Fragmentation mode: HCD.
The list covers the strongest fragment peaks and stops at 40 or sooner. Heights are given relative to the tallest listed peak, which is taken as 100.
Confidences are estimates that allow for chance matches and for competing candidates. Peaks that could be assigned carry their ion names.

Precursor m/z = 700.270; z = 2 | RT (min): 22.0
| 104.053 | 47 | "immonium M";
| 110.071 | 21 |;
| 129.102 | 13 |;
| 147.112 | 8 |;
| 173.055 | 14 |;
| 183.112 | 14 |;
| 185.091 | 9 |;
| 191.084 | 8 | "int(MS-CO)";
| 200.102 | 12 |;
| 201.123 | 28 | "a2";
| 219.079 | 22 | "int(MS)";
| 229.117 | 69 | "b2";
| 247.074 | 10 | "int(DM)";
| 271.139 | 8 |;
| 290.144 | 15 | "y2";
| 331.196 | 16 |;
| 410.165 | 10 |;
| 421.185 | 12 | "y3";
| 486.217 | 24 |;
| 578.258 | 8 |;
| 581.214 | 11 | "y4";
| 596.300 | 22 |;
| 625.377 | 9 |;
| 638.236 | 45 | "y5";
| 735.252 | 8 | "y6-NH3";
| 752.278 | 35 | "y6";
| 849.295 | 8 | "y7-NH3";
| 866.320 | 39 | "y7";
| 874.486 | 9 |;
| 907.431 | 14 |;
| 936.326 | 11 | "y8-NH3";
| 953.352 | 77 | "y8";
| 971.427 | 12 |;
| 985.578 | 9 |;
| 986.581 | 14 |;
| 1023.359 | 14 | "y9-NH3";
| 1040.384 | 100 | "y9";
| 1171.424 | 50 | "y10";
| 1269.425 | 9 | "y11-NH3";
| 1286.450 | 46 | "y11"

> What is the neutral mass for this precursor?
1398.525 Da, obtained as 2 × (m/z − 1.00728).

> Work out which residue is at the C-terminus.
Aspartate, written D.

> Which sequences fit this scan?
IDMSSNNGC[Carbamidomethyl]MRD [99%]